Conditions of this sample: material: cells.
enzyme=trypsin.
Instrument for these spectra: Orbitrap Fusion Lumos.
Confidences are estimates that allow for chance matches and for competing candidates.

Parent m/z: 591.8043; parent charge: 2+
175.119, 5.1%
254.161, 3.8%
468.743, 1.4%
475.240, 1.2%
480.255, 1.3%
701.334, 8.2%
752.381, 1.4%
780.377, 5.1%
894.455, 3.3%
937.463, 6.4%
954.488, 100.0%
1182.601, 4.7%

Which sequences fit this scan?
LDPRPEYHR
Match probability: 0.95

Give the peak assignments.
175.119 y1+ | 475.240 y3+ | 701.334 y5+ | 954.488 y7+ | 937.463 y7-NH3+ | 468.743 y7-H2O++ | 1182.601 precursor+ | 254.161 int. PR | 480.255 int. PRPE | 780.377 int. PRPEYH

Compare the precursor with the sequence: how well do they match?
The expected m/z is 591.8044, making the error -0.1 ppm.